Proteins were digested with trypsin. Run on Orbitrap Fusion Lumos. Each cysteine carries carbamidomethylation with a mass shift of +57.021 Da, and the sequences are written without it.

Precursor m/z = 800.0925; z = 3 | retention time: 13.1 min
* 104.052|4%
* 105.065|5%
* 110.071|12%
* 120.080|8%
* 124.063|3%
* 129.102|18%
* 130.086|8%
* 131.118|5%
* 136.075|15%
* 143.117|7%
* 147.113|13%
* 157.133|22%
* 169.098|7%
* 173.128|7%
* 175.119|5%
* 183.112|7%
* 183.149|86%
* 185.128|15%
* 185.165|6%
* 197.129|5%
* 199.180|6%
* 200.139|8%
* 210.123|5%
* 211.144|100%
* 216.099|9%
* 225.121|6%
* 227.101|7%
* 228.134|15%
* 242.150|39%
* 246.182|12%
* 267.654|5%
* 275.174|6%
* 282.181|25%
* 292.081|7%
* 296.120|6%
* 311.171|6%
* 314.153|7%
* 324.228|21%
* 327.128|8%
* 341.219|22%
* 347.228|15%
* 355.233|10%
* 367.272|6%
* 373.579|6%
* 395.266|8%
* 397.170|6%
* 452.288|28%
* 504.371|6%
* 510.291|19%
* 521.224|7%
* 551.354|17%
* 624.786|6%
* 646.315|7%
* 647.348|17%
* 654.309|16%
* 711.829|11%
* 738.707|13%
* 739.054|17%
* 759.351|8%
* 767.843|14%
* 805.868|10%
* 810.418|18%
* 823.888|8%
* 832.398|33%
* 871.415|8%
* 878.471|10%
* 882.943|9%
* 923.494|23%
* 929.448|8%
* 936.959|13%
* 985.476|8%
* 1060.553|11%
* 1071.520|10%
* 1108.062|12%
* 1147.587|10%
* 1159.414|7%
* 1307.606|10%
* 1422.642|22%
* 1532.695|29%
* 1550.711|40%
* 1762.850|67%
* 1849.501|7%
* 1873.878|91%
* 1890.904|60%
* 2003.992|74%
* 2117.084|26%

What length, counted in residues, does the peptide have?
Residues: 20.

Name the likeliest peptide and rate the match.
LAPLIQVIQDCSHLYHYTVK (99%)

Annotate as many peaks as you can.
- 110.071: imm(H)
- 129.102: y(1)-18
- 130.086: y(1)-17
- 136.075: imm(Y)
- 147.113: y(1)
- 157.133: a(2)
- 169.098: int AP
- 183.149: int PL-28
- 185.128: b(2)
- 200.139: int QV-28
- 211.144: int PL
- 228.134: int QV
- 242.150: int IQ
- 246.182: y(2)
- 282.181: b(3)
- 324.228: int PLI
- 341.219: int IQV
- 347.228: y(3)
- 355.233: int LIQ
- 367.272: a(4)
- 395.266: b(4)
- 452.288: int PLIQ
- 510.291: y(4)
- 551.354: int PLIQV
- 647.348: y(5)
- 654.309: y(10)^2+
- 711.829: y(11)^2+
- 810.418: y(6)
- 823.888: y(13)-17^2+
- 832.398: y(13)^2+
- 923.494: y(7)
- 936.959: y(15)-18^2+
- 1060.553: y(8)
- 1147.587: y(9)
- 1307.606: y(10)
- 1422.642: y(11)
- 1532.695: y(12)-18
- 1550.711: y(12)
- 1762.850: y(14)
- 1873.878: y(15)-17
- 1890.904: y(15)
- 2003.992: y(16)
- 2117.084: y(17)

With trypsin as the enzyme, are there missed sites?
There are none.

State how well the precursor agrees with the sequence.
Calculation gives m/z 800.0911, hence an error of +1.7 ppm.

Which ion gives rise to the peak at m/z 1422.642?
m/z 1422.642 is labelled y(11), which refers to the last 11 residues (DCSHLYHYTVK), charge 1+.

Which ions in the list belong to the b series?
b2, b3 and b4.